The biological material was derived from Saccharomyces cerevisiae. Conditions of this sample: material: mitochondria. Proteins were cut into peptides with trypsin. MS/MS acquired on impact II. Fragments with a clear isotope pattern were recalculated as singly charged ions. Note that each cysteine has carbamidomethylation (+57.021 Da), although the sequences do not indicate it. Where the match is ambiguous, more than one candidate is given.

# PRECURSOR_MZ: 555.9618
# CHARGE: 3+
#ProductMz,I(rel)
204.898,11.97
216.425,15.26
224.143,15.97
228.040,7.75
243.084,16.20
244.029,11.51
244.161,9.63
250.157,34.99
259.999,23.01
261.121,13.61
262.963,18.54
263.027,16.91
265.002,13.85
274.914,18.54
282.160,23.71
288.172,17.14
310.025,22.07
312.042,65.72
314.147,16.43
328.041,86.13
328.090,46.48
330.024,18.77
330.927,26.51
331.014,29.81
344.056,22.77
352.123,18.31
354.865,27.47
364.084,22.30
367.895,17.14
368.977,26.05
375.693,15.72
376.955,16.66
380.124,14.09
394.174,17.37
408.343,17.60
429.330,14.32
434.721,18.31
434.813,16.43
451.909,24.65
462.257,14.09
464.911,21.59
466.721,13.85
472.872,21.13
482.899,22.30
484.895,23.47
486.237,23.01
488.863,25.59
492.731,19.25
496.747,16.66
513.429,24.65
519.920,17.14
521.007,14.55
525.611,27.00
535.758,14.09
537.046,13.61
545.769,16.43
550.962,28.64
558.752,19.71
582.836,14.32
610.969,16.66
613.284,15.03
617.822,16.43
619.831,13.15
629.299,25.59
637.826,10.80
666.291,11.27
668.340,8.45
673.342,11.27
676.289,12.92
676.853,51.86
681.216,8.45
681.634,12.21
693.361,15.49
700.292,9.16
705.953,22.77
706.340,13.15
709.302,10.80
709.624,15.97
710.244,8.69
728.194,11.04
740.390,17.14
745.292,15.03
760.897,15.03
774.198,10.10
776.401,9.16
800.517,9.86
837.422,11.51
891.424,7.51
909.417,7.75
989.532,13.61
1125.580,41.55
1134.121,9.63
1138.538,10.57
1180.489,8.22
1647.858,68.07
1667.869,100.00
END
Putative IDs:
1. ELANLKEQSHGNVAR, fairly confident, 90%
PTMs: none | Chemical formula: C69H116N24O24 | Calculated monoisotopic mass: 1664.8594 Da | Matched intensity: 8% | Cleavages seen: 5 of 14 | Source protein: Altered inheritance of mitochondria protein 23, mitochondrial (AIM23, P47015) | Residues: 50-64 | Taxon: Saccharomyces cerevisiae
Assignments:
- y8++, 434.721
- y11++, 619.831
- y12-NH3++, 668.340
- y12++, 676.853
- y7, 740.390
- y10, 1125.580